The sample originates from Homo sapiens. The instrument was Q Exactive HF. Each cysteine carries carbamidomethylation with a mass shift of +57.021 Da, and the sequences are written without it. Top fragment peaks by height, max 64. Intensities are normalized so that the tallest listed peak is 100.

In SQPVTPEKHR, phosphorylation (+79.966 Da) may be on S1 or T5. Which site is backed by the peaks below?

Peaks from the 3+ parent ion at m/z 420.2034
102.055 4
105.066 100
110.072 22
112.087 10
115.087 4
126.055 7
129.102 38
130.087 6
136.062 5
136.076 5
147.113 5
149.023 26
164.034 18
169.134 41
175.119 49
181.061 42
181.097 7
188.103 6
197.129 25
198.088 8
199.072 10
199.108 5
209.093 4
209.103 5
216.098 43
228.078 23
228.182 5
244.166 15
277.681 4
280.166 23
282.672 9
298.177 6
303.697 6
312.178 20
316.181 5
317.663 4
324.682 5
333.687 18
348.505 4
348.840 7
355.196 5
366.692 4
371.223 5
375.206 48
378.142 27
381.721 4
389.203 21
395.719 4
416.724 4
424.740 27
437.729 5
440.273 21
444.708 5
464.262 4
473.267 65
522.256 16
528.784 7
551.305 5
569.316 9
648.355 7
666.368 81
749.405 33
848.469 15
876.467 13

Checked against b2 at 216.098 and y8++ at 522.256: T5 fits, no fit for S1. T5 is the modified position, so the peptide reads SQPVT(ph)PEKHR.

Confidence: 99%
Assigned peaks: Imm-E 102.055; Imm-H 110.072; Imm-R-NH3 112.087; internal PV-CO 169.134; y1 175.119; a2 188.103; internal PV 197.129; b2-H2O 198.088; b2-NH3 199.072; b2 216.098; y2 312.178; y5-H2O++ 324.682; y5++ 333.687; y8+++ 348.505; internal PEK 355.196; y6-H3PO4++ 375.206; internal PVT(ph) 378.142; y7-H3PO4++ 424.740; y3 440.273; y8-H3PO4++ 473.267; y8++ 522.256; y4-H2O 551.305; y4 569.316; y5-H2O 648.355; y5 666.368; y6-H3PO4 749.405; y7-H3PO4 848.469